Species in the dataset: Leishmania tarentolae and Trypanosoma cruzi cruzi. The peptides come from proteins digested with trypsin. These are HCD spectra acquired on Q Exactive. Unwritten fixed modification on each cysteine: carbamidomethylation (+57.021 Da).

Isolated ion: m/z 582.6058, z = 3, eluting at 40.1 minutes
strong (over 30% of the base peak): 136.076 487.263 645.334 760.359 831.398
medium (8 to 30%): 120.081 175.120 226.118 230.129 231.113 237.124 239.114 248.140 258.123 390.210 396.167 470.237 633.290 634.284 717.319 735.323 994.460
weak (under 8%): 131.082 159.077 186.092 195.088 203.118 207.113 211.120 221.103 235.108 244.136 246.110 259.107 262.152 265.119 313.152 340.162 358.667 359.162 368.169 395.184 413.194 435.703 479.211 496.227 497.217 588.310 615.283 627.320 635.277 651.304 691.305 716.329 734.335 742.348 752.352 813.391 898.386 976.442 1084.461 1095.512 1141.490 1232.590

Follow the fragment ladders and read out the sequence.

Converting the precursor at m/z 582.6058 (3+) to neutral mass gives 1744.796 Da.

y-ion series, C-terminus onward, starting at 19.018 (water plus a proton):
y1 175.120: +156.102 = R
y2 262.152: +87.032 = S
y3 390.210: +128.058 = Q
y4 487.263: +97.053 = P
y5 588.310: +101.047 = T
y6 645.334: +57.024 = G
y7 760.359: +115.025 = D
y8 831.398: +71.039 = A
y9 994.460: +163.062 = Y
y10 1095.512: +101.052 = T
How far from the last y ion to MH+? 650.29 = a gap that this step does not resolve

Series: b; read from: N-terminus; start: a proton (1.007):
b(n) 413.194: +412.187 = a gap that this step does not resolve
b(n) 651.304: +238.110 = a gap consistent with H + T
b(n) 752.352: +101.048 = T

Together the steps give (412.187 Da)(238.110 Da)TYADGTPQSR, with each open stretch written as its mass.

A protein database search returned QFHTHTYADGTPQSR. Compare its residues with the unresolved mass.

QFH weighs 412.186, for the gap of 412.187.
TH weighs 238.107, for the gap of 238.110.
Whole peptide: calculated 1744.792 Da, measured 1744.796.

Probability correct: 99%
Fragment ions: 120.081: imm(F), 131.082: internal GT-CO, 136.076: imm(Y), 159.077: internal GT, 175.120: y1, 207.113: internal YA-CO, 211.120: internal HT-CO, 221.103: internal HT-H2O, 226.118: internal PQ, 235.108: internal YA, 237.124: internal TY-CO, 239.114: internal HT, 244.136: y4^2, 248.140: a2, 258.123: b2-H2O, 259.107: b2-NH3, 262.152: y2, 265.119: internal TY, 313.152: internal PQS, 340.162: internal THT, 368.169: b6-NH3^2, 390.210: y3, 395.184: b3-H2O, 396.167: b3-NH3, 413.194: b3, 470.237: y4-NH3, 487.263: y4, 496.227: b4-H2O, 497.217: b4-NH3, 588.310: y5, 627.320: y6-H2O, 633.290: b5-H2O, 645.334: y6, 651.304: b5, 734.335: b6-H2O, 735.323: b6-NH3, 742.348: y7-H2O, 752.352: b6, 760.359: y7, 813.391: y8-H2O, 831.398: y8, 898.386: b7-NH3, 976.442: y9-H2O, 994.460: y9, 1084.461: b9-NH3, 1095.512: y10